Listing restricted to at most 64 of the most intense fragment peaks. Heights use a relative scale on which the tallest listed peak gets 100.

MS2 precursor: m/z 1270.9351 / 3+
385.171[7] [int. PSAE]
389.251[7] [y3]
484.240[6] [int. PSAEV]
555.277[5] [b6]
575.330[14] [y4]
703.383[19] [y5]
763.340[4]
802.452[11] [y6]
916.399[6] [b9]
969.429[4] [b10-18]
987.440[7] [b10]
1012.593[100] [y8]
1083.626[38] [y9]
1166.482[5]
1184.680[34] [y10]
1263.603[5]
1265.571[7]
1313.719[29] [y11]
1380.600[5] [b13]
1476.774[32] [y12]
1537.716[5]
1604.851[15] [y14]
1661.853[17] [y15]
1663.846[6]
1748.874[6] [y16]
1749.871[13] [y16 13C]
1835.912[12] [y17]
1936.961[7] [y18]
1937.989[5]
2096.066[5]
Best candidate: APSAEVEMTAYVMM[+15.9949]SM[+15.9949]LTSSGGAYETAPIVQWLTR - toss-up; APSAEVEMTAYVM[+15.9949]M[+15.9949]SMLTSSGGAYETAPIVQWLTR - long shot; APSAEVEMTAYVM[+15.9949]MSM[+15.9949]LTSSGGAYETAPIVQWLTR - long shot
Localization is not certain.
From protein: Alpha-2-macroglobulin (DPMN_107739, A0A9D4K7I7) | Neutral mass: 3809.783 Da

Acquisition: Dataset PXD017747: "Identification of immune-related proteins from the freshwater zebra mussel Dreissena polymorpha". Sampled organism(s): Dreissena polymorpha. Digestion was done with trypsin. Measured on Q Exactive HF.